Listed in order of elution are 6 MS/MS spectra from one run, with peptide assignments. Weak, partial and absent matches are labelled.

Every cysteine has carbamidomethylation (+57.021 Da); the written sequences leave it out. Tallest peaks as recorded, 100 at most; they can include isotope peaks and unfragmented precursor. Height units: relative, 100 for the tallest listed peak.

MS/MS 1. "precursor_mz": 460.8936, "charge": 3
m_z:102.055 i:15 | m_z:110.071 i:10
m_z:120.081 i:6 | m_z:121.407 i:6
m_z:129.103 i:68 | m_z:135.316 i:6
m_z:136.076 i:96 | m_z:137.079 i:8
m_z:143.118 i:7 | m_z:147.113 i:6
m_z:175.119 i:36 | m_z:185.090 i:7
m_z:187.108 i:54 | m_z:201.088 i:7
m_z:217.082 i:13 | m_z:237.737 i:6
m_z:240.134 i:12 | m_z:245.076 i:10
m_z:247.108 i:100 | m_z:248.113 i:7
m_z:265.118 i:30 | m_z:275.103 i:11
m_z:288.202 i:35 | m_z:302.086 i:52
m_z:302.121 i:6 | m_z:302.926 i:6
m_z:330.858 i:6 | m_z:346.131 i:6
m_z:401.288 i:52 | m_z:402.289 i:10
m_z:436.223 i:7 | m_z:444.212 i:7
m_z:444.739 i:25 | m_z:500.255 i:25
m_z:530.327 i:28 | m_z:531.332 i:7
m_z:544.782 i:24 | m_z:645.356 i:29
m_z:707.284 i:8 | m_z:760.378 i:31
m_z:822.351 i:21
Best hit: EYAEKDN[Deamidated]ELIR
Confidence in the match: 0.99
Ion assignments:
y1 +R 175.119
y2 +I 288.202
y3 +L 401.288
y4 +E 530.327
y5 +N[Deamidated] 645.356
y6 +D 760.378
y7++ +K 444.739
y9++ +AE 544.782
y7-NH3++ 436.223
y8-H2O++ 500.255
b2-H2O 275.103
a1 102.055
a2 265.118
internal AE 201.088
internal N[Deamidated]E-CO 217.082
internal N[Deamidated]E 245.076
Y immonium 136.076
Y immonium isotope 137.079
y3 isotope 402.289
y4 isotope 531.332

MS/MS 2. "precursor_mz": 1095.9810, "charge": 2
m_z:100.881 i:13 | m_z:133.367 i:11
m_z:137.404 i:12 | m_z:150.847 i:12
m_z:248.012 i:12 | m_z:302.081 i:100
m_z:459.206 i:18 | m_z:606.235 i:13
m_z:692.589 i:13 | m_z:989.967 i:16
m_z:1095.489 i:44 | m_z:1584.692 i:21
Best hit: DTLEM[Oxidation]PQEGPGENGGSGEIEK with an M+1 precursor
Confidence in the match: 0.60
Could also be: other, probability 0.40
Ion assignments:
y16 1584.692
b4 459.206
b5 +M[Oxidation] 606.235

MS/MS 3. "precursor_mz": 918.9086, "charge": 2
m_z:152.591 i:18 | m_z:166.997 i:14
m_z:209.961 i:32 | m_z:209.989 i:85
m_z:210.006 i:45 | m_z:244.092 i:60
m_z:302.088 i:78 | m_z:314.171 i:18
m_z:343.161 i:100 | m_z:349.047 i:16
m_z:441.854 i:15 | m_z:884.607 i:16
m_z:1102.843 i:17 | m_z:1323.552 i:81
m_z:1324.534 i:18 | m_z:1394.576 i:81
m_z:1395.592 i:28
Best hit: QDVVAGADTTEQGMEER with an M+1 precursor
Confidence in the match: 0.90
Ion assignments:
y12 1323.552
y13 +A 1394.576
b2 +QD 244.092
b3 +V 343.161
internal DVV 314.171

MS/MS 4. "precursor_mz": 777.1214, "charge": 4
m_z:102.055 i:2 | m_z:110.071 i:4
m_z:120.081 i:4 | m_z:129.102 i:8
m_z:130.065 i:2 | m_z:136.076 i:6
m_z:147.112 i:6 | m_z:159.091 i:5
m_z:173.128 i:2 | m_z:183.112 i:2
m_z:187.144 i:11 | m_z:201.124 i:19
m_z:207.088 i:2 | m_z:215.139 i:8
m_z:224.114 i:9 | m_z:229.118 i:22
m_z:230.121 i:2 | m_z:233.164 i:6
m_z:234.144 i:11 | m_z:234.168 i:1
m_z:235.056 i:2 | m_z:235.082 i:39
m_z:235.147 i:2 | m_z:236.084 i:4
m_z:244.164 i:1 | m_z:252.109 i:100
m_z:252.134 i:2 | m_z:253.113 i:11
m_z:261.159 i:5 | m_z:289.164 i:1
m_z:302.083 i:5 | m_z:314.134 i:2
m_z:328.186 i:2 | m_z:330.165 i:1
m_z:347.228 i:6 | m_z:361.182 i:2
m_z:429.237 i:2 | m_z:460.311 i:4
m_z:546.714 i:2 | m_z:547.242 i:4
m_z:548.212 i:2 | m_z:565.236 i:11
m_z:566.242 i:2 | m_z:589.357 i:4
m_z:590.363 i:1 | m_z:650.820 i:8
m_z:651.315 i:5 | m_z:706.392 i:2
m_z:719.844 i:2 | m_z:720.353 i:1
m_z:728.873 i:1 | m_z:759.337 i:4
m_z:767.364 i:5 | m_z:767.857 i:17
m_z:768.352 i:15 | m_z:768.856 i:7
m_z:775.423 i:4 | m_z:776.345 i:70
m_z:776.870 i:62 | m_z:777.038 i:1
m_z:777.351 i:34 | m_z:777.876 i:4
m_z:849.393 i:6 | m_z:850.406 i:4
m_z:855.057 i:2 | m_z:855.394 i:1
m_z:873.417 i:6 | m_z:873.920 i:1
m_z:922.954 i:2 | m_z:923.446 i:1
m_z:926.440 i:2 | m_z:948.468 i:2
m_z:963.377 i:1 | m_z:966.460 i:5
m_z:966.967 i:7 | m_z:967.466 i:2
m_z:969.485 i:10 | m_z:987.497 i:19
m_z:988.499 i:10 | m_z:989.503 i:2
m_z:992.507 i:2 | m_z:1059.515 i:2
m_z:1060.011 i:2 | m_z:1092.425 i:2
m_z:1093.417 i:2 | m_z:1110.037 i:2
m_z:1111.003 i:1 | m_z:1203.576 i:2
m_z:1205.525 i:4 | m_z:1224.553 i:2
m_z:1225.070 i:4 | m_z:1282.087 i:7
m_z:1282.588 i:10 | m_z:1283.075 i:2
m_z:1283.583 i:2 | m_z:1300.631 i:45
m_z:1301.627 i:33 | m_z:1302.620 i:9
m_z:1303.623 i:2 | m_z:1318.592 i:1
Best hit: VEVTLDGGDTWSVCELDHQEKPNKYGK with an M+1 precursor
Confidence in the match: 0.99
Ion assignments:
y1 +K 147.112
y6 706.392
y12++ 728.873
y14++ +CE 873.417
y15++ +V 922.954
y16++ +S 966.460
y17++ +W 1059.515
y18++ +T 1110.037
y21++ +GGD 1224.553
y22++ +D 1282.087
y22+++ 855.057
y24+++ +TL 926.440
y25++++ +V 719.844
b2 +VE 229.118
b3 +V 328.186
b4 +T 429.237
y1-H2O 129.102
a2 201.124
prec++++ 776.870
E immonium 102.055
H immonium 110.071
Y immonium 136.076
W immonium 159.091
b2 isotope 230.121
y22+++ isotope 855.394
y14++ isotope 873.920
y16++ isotope 966.967
y16++ 2nd isotope 967.466
y17++ isotope 1060.011
y22++ isotope 1282.588

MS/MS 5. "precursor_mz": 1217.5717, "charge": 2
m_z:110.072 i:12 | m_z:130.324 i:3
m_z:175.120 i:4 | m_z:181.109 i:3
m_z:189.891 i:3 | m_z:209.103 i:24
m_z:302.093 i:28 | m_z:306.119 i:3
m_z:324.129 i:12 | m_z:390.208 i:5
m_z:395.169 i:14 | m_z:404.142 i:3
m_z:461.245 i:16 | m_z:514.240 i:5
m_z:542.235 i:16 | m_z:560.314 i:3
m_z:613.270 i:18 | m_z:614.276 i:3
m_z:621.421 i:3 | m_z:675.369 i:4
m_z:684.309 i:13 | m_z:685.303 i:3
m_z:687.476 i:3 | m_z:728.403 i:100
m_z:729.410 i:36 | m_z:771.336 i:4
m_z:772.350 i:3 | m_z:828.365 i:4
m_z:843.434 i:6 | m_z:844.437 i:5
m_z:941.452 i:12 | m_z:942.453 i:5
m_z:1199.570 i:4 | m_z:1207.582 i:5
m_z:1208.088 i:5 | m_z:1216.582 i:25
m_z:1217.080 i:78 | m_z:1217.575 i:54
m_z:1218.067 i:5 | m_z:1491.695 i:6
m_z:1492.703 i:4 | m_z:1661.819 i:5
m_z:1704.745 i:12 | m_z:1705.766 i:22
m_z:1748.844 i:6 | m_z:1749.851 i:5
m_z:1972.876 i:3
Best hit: HADAFAASGLYEEQVDPAVASQR with an M+2 precursor
Confidence in the match: 0.90
Ion assignments:
y1 +R 175.120
y3 +SQ 390.208
y4 +A 461.245
y5 +V 560.314
y7 +PA 728.403
y8 +D 843.434
y13 1491.695
y15 +GL 1661.819
y16 +S 1748.844
b2 +HA 209.103
b3 +D 324.129
b4 +A 395.169
b5 +F 542.235
b6 +A 613.270
b7 +A 684.309
b8 +S 771.336
b9 +G 828.365
b10 +L 941.452
b16 1704.745
b3-H2O 306.119
a2 181.109
a5 514.240
prec-H2O++ 1207.582
prec++ 1216.582
H immonium 110.072
b6 isotope 614.276
y7 isotope 729.410
y8 isotope 844.437
b10 isotope 942.453
prec-H2O++ isotope 1208.088
prec++ isotope 1217.080
prec++ 2nd isotope 1217.575
prec++ 3rd isotope 1218.067
y13 isotope 1492.703
y16 isotope 1749.851

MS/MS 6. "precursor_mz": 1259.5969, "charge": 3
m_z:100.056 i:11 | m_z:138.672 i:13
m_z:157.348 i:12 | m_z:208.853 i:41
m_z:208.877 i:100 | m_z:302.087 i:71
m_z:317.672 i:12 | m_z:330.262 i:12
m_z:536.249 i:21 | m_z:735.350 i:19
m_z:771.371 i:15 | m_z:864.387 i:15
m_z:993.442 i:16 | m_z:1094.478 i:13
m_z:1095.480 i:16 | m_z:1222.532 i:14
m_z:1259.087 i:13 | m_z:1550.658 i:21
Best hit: EALREQESELENLQSQIQVAQEQTEEAQNM[Oxidation]QK with an M+2 precursor
Confidence in the match: 0.85
Could also be: other, probability 0.15
Ion assignments:
y4 536.249
y6 +AQ 735.350
y7 +E 864.387
y8 +E 993.442
y9 +T 1094.478
y10 +Q 1222.532
y13 +AQE 1550.658
b13++ 771.371
y9 isotope 1095.480

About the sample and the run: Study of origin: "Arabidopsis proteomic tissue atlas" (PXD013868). The sample is from Arabidopsis thaliana. Atlas of the proteome and phosphoproteome of 30 tissues of Arabidopsis thaliana Col-0, with protein complex profiling by size-exclusion chromatography in leaf, flower and root, and a seed protein chase experiment with cycloheximide or MG132 over 8 to 24 h. Each sample was deeply fractionated offline, so runs are fractions of samples. Experimental condition: strain: Columbia-0; genotype: wild type. The proteins had been digested by trypsin. Spectra were acquired by HCD fragmentation; the instrument was Q Exactive HF.